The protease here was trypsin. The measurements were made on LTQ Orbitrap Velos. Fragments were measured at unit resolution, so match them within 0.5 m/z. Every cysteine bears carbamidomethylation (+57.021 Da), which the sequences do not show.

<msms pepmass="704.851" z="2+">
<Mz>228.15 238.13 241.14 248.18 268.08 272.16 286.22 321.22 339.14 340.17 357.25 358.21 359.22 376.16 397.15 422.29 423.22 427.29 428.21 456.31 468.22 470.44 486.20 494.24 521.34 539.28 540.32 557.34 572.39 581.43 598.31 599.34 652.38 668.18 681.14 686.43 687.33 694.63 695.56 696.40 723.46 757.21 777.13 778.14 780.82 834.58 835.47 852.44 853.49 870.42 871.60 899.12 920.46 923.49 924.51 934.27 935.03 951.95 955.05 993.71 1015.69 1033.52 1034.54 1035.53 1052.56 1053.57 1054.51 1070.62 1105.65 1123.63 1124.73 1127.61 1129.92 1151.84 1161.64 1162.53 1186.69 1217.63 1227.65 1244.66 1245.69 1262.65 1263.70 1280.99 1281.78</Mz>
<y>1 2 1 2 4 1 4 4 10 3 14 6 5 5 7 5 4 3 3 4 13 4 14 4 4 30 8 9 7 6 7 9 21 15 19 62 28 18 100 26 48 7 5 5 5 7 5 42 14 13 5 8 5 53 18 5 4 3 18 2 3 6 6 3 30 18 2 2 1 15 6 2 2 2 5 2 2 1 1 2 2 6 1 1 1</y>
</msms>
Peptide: (+26)-SKDEAEALYQTK (0.90)
Modified residues: an acetaldehyde adduct on the N-terminus; Cleavages seen: 9 of 11; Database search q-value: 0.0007
Peak annotations:
parent-H2O++ 695.56
b_6 686.43
y_8 923.49
y_6 723.46
y_7 852.44
y_9 1052.56
y_4 or b_5-H2O 539.28
b_6 isotope 687.33
y_5 652.38
y_8 isotope 924.51
y_9 isotope 1053.57
y_7 isotope 853.49
b_3 357.25
b_4 486.20
b_8 870.42
b_4-H2O 468.22
b_3-H2O 339.14
b_5 557.34
b_7 757.21
b_9 1033.52
b_11 1262.65
b_10 1161.64
b_8 isotope 871.60
y_3 376.16
y_4-H2O 521.34
b_10 isotope 1162.53
y_2 248.18
b_11 isotope 1263.70